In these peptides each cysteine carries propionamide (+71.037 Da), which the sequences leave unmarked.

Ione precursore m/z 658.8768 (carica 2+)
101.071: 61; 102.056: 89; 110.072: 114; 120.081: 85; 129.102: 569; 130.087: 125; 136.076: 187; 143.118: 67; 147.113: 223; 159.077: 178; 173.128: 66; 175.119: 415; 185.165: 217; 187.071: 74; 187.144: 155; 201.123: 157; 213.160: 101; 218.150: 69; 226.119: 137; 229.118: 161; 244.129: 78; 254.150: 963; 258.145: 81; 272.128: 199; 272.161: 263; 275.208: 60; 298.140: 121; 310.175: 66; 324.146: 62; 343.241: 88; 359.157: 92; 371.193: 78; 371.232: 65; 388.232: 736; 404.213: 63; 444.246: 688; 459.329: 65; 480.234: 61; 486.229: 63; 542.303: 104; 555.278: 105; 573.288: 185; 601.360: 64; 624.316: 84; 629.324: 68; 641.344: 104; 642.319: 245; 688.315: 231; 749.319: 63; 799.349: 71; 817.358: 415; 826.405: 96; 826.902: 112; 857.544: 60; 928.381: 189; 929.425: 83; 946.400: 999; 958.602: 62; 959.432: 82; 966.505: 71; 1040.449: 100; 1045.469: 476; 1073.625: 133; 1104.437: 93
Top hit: DKDTGELVALKK (prob. 0.90)
Calculated monoisotopic mass: 1315.7347 Da; Matched intensity: 15%; Source protein: Cyclin-dependent kinase 12 (CDK12, Q9NYV4); Location: 746-757; Organism: Homo sapiens; Precursor neutral mass: 1315.739 Da; Order not fixed by the main ion series: G5-V8, A9-L10
Fragment matches:
y1 +K: 147.11
y2 +K: 275.21
y4 +AL: 459.33
y8: 857.54
y9 +T: 958.60
y10 +D: 1073.63
y11 2+ +K: 601.36
b2 +DK: 244.13
b3 +D: 359.16
y1-H2O: 129.10
y1-NH3: 130.09
b2-H2O: 226.12
E immonium: 102.06

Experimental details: The sample under study is from Homo sapiens. Digestion protease: trypsin. These are HCD spectra acquired on Q Exactive HF.